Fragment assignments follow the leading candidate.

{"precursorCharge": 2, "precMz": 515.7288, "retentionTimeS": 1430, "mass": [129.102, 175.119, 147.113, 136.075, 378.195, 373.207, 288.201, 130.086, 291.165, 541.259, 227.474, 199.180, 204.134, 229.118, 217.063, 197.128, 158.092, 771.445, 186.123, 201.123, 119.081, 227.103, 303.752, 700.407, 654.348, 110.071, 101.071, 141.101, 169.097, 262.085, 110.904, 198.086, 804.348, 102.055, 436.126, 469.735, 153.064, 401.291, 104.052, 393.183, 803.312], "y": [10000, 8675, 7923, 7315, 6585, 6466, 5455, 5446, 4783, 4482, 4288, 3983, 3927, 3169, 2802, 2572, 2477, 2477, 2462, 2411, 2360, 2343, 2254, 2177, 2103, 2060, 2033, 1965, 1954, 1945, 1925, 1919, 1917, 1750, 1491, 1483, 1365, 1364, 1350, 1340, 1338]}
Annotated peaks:
| m/z | ion |
|---|---|
| 104.052 | imm M |
| 129.102 | y1-H2O |
| 130.086 | y1-NH3 |
| 136.075 | imm Y |
| 147.113 | y1 |
| 186.123 | y2-H2O |
| 198.086 | b2-CH4SO |
| 204.134 | y2 |
| 262.085 | b2 |
| 291.165 | y3 |
| 378.195 | y4 |
| 541.259 | y5 |
| 654.348 | y6 |
Potential peptides: {"M(ox)NDIYSSGK": "99%"}
Mods: oxidation on M1; Chemical formula: C42H67N11O17S; Precursor mass error: -0.6 ppm; Share of listed intensity explained: 44%; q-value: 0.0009; Observed mass: 1029.443 Da; Residues whose order the peaks leave open: M1-N2

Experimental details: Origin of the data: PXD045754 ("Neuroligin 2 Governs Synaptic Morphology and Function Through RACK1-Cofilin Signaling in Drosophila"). The sample was obtained from Drosophila melanogaster. Sample conditions: extract: affinity pull-down. Digestion was done with trypsin. The mass spectrometer used was Q Exactive, with HCD as the fragmentation method.